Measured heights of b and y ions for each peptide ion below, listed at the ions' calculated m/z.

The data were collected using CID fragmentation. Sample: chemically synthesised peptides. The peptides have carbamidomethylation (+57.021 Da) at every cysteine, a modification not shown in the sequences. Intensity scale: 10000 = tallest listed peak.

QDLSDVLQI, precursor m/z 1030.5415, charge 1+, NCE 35
[444.21]=200 [b4]
[559.24]=500 [b5]
[658.30]=1801 [b6]
[771.39]=3000 [b7]
[787.46]=500 [y7]
[899.45]=10000 [b8]

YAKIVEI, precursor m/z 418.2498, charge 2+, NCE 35
[132.10]=2000 [y1]
[235.11]=1600 [b2]
[261.14]=1000 [y2]
[288.18]=100 [b5²⁺]
[352.70]=2100 [b6²⁺]
[360.21]=400 [y3]
[363.20]=300 [b3]
[473.30]=200 [y4]
[476.29]=400 [b4]
[575.36]=3401 [b5]
[601.39]=3701 [y5]
[672.43]=700 [y6]
[704.40]=10000 [b6]

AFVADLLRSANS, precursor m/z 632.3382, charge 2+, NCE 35
[219.11]=600 [b2]
[220.09]=1400 [y2]
[291.13]=200 [y3]
[318.18]=1000 [b3]
[324.18]=100 [y6²⁺]
[378.16]=1300 [y4]
[380.72]=200 [y7²⁺]
[389.22]=600 [b4]
[443.76]=400 [b8²⁺]
[473.75]=400 [y9²⁺]
[487.28]=700 [b9²⁺]
[504.25]=800 [b5]
[522.80]=1600 [b10²⁺]
[523.29]=1400 [y10²⁺]
[534.26]=4399 [y5]
[579.82]=10000 [b11²⁺]
[596.82]=2700 [y11²⁺]
[617.33]=3799 [b6]
[647.35]=2900 [y6]
[730.41]=4099 [b7]
[760.43]=1500 [y7]
[875.46]=1400 [y8]
[886.51]=6099 [b8]
[946.50]=1801 [y9]
[973.55]=1300 [b9]
[1044.58]=7300 [b10]
[1045.56]=4800 [y10]

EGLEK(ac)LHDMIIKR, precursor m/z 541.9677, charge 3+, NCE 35
[175.12]=1300 [y1]
[187.07]=200 [b2]
[208.65]=200 [y3²⁺]
[265.19]=300 [y4²⁺]
[300.16]=800 [b3]
[303.21]=600 [y2]
[330.71]=5898 [y5²⁺]
[388.23]=900 [y6²⁺]
[416.30]=6001 [y3]
[425.23]=300 [b7²⁺]
[429.20]=300 [b4]
[456.76]=3601 [y7²⁺]
[513.30]=10000 [y8²⁺]
[529.38]=700 [y4]
[548.26]=300 [b9²⁺]
[598.35]=8999 [y9²⁺]
[599.30]=100 [b5]
[604.80]=3799 [b10²⁺]
[660.42]=400 [y5]
[661.34]=200 [b11²⁺]
[662.87]=5000 [y10²⁺]
[712.39]=300 [b6]
[719.42]=1200 [y11²⁺]
[725.39]=8999 [b12²⁺]
[747.93]=600 [y12²⁺]
[775.45]=300 [y6]
[964.47]=200 [b8]
[1095.51]=200 [b9]

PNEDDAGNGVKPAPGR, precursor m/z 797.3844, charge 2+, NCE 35
[329.19]=1600 [y3]
[341.15]=600 [b3]
[400.23]=500 [y4]
[456.17]=1600 [b4]
[497.28]=10000 [y5]
[512.29]=400 [y11²⁺]
[569.80]=1100 [y12²⁺]
[571.20]=3201 [b5]
[625.38]=4700 [y6]
[627.32]=900 [y13²⁺]
[633.29]=200 [b13²⁺]
[642.24]=500 [b6]
[681.82]=400 [b14²⁺]
[691.84]=2300 [y14²⁺]
[699.26]=400 [b7]
[724.45]=600 [y7]
[748.86]=1801 [y15²⁺]
[781.47]=2100 [y8]
[813.30]=600 [b8]
[895.51]=800 [y9]
[952.53]=2900 [y10]
[969.39]=1000 [b10]
[1023.57]=4700 [y11]
[1097.49]=2900 [b11]
[1138.60]=2500 [y12]
[1194.54]=200 [b12]
[1253.62]=900 [y13]
[1265.58]=1600 [b13]
[1362.63]=100 [b14]
[1382.67]=200 [y14]
[1419.65]=300 [b15]

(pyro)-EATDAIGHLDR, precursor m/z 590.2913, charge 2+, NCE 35
[175.12]=800 [y1]
[284.12]=500 [b3]
[290.15]=900 [y2]
[299.16]=400 [y5²⁺]
[355.70]=500 [y6²⁺]
[391.22]=3501 [y7²⁺]
[399.15]=4600 [b4]
[403.23]=2000 [y3]
[448.73]=900 [y8²⁺]
[470.19]=7998 [b5]
[499.26]=1200 [y9²⁺]
[503.24]=400 [b10²⁺]
[534.78]=300 [y10²⁺]
[540.29]=2700 [y4]
[583.27]=300 [b6]
[597.31]=10000 [y5]
[640.29]=400 [b7]
[710.39]=4099 [y6]
[777.35]=1700 [b8]
[781.43]=800 [y7]
[890.44]=800 [b9]
[896.46]=400 [y8]
[1005.46]=1801 [b10]

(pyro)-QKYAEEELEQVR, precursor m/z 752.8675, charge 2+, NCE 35
[240.13]=900 [b2]
[274.19]=800 [y2]
[402.25]=2600 [y3]
[403.20]=2000 [b3]
[431.18]=100 [b7²⁺]
[474.23]=1899 [b4]
[487.73]=200 [b8²⁺]
[516.25]=100 [y8²⁺]
[531.29]=5098 [y4]
[552.25]=200 [b9²⁺]
[603.28]=1600 [b5]
[616.28]=100 [b10²⁺]
[633.30]=300 [y10²⁺]
[644.37]=5898 [y5]
[665.81]=200 [b11²⁺]
[697.35]=300 [y11²⁺]
[732.32]=1300 [b6]
[773.42]=5400 [y6]
[861.36]=1100 [b7]
[902.46]=10000 [y7]
[974.45]=1300 [b8]
[1031.50]=6201 [y8]
[1102.54]=4399 [y9]
[1103.49]=3201 [b9]
[1231.55]=600 [b10]
[1265.60]=2800 [y10]
[1330.62]=900 [b11]

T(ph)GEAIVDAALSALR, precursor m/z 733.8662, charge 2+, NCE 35
[239.04]=300 [b2]
[288.20]=500 [y2]
[359.24]=1500 [y3]
[368.09]=2100 [b3]
[439.12]=2300 [b4]
[446.27]=3601 [y4]
[552.21]=3701 [b5]
[559.36]=1700 [y5]
[614.85]=100 [y12²⁺]
[630.39]=1600 [y6]
[643.36]=100 [y13²⁺]
[651.27]=1600 [b6]
[701.43]=1100 [y7]
[766.30]=100 [b7]
[816.46]=3899 [y8]
[837.34]=300 [b8]
[908.38]=600 [b9]
[915.53]=10000 [y9]
[1021.46]=900 [b10]
[1028.61]=1700 [y10]
[1099.65]=2100 [y11]
[1108.49]=400 [b11]
[1179.53]=100 [b12]
[1292.61]=300 [b13]

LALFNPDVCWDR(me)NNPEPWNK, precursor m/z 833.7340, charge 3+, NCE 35
[298.21]=300 [b3]
[445.28]=200 [b4]
[544.29]=300 [y4]
[559.32]=500 [b5]
[656.38]=400 [b6]
[735.35]=200 [y11²⁺]
[751.37]=200 [b12²⁺]
[770.38]=400 [y6]
[771.40]=100 [b7]
[815.36]=600 [y12²⁺]
[864.90]=200 [y13²⁺]
[865.41]=500 [b14²⁺]
[922.41]=300 [y14²⁺]
[970.94]=10000 [y15²⁺]
[978.46]=200 [b16²⁺]
[1027.96]=3201 [y16²⁺]
[1101.49]=6699 [y17²⁺]
[1158.04]=3501 [y18²⁺]
[1168.59]=100 [y9]
[1177.04]=100 [b19²⁺]
[1193.56]=600 [y19²⁺]